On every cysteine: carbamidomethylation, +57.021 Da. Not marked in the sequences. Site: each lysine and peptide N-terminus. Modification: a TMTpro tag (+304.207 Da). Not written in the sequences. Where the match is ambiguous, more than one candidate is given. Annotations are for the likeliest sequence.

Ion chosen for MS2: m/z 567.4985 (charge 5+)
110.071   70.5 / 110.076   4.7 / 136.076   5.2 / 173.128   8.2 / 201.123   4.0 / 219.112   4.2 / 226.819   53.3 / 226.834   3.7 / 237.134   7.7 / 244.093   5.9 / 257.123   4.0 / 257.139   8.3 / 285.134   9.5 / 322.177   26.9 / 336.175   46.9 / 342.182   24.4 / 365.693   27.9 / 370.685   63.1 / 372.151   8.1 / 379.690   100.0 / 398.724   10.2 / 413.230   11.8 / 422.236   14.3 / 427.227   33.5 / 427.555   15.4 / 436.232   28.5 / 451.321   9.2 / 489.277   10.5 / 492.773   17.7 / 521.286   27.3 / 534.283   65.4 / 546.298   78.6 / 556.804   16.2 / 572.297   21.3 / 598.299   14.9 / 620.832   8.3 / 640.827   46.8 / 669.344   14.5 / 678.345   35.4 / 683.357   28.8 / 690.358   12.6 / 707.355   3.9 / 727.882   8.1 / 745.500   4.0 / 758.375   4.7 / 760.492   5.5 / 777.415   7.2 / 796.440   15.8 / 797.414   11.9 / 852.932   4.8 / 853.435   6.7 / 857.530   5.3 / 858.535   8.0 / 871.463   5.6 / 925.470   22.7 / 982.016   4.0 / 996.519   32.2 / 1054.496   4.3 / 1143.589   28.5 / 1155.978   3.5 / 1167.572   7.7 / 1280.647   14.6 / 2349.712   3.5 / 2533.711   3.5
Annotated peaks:
* 489.277 = y(4)
* 546.298 = y(5) +G
* 683.357 = y(6) +H
* 342.182 = y(6)²⁺
* 796.440 = y(7) +L
* 398.724 = y(7)²⁺
* 996.519 = y(9) +AE
* 1143.589 = y(10) +F
* 572.297 = y(10)²⁺
* 1280.647 = y(11) +H
* 640.827 = y(11)²⁺
* 427.555 = y(11)³⁺
* 690.358 = y(12)²⁺ +V
* 797.414 = y(14)²⁺ +DV
* 982.016 = y(18)²⁺
* 534.283 = b(3) +GGD
* 336.175 = b(4)²⁺ +H
* 758.375 = b(5) +S
* 379.690 = b(5)²⁺
* 871.463 = b(6) +I
* 436.232 = b(6)²⁺
* 492.773 = b(7)²⁺ +L
* 521.286 = b(8)²⁺ +G
* 556.804 = b(9)²⁺ +A
* 620.832 = b(10)²⁺ +Q
* 678.345 = b(11)²⁺ +D
* 727.882 = b(12)²⁺ +V
* 777.415 = b(13)²⁺ +V
* 852.932 = y(15)-NH3²⁺
* 370.685 = b(5)-H2O²⁺
* 427.227 = b(6)-H2O²⁺
* 669.344 = b(11)-H2O²⁺
* 173.128 = internal SI-CO
* 201.123 = internal SI
* 219.112 = internal FA
* 237.134 = internal VH
* 244.093 = internal QD
* 257.123 = internal GAQ
* 257.139 = internal HF-CO
* 285.134 = internal HF
* 372.151 = internal GAQD
* 110.071 = imm. H
* 853.435 = y(15)-NH3²⁺ iso1
Suggested sequence: GGDHSILGAQDVVHFAELHGLNSR
Posterior probability: 0.99
Modified residues: only the fixed ones
Chemical formula: C117[13C]7H194N36[15N]2O38
Intensity explained: 80%
Cleavages seen: 17 of 23
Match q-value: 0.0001
Neutral mass: 2832.456 Da
Residues whose order the peaks leave open: G1-D3, A16-E17, L21-R24

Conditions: For digestion, trypsin was used. MS instrument: Orbitrap Fusion Lumos.